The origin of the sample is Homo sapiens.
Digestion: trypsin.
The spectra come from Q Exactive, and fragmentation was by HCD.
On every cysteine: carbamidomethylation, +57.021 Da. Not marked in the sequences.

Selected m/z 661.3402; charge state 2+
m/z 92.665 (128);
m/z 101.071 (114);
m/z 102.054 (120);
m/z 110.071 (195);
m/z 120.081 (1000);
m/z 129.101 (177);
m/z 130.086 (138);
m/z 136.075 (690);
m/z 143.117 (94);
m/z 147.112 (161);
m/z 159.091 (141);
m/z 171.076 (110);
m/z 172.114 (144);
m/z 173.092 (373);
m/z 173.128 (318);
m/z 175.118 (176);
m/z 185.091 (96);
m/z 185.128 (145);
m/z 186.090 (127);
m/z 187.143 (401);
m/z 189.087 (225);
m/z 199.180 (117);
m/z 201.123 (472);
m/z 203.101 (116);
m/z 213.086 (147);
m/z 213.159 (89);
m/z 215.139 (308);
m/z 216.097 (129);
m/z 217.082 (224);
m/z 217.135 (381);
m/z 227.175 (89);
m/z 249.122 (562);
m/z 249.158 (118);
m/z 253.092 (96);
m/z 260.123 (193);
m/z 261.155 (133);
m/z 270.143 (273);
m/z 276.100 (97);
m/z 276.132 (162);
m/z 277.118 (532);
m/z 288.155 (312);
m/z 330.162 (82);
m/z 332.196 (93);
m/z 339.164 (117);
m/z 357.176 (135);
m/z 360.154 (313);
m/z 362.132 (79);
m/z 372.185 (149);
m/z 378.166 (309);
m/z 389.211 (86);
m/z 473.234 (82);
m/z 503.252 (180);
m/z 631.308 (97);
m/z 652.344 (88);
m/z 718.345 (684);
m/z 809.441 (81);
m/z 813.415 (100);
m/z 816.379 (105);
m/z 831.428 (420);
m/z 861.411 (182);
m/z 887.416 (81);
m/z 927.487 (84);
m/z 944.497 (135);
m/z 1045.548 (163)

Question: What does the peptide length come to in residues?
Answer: The peptide is 12 residues long.

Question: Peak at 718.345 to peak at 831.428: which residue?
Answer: Here the gap is 113.083, a match for leucine or isoleucine (L/I) with its residue mass of 113.084.

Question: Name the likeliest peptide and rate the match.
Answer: FETLLSQNQGGK
Conf.: 99%

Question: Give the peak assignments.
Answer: 120.081 is Imm-F, 718.345 is y(7)+, 249.122 is a(2)+, 277.118 is b(2)+, 831.428 is y(8)+, 360.154 is b(3)-H2O+, 378.166 is b(3)+, 503.252 is y(5)+, 129.101 is y(1)-H2O+, 1045.548 is y(10)+, 147.112 is y(1)+, 372.185 is y(4)-NH3+, 130.086 is y(1)-NH3+, 261.155 is y(3)+, 102.054 is Imm-E, 101.071 is Imm-Q, 813.415 is y(8)-H2O+, 631.308 is y(6)+, 652.344 is p-H2O++, 389.211 is y(4)+, 927.487 is y(9)-NH3+, 473.234 is b(4)-H2O+

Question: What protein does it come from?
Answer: Glutathione S-transferase P (GSTP1, P09211), residues 130 to 141.

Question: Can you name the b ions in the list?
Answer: b2 and b3.

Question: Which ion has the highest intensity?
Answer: The signal at m/z 120.081 is annotated Imm-F: the immonium ion of phenylalanine.

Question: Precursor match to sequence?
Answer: The expected m/z is 661.3410, making the error -1.2 ppm.